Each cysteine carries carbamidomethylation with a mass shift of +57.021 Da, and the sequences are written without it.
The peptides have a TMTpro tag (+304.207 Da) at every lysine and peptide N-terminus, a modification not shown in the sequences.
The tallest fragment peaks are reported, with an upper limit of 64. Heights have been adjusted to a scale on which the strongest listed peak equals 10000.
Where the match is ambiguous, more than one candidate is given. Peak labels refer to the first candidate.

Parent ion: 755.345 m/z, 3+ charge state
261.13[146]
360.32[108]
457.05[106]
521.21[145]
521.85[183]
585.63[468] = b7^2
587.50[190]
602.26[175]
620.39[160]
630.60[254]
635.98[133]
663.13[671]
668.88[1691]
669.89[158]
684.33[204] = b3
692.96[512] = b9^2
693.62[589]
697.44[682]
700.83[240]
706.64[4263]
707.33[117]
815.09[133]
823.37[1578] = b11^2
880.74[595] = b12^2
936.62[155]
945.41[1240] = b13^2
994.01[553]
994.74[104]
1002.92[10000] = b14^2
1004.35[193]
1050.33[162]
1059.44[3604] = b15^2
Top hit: EIHDLEQTNMEDEDIE (prob. 99%)
PTMs: only the fixed ones
Calculated mass: 2263.0123 Da
Intensity explained: 62%
Cleavages seen: 8 of 15
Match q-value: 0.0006
Protein's organism: Mus musculus

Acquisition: Taxonomy: Mus musculus. Sample details: material: retina; mixed conditions: nine mouse strains at 4, 12 and 18 months, both sexes, plus pooled carrier channel. Proteins were cut into peptides with trypsin. Mass spectrometer: Orbitrap Eclipse. Fragmentation method: CID. The fragment scans are low resolution (about ±0.5 m/z).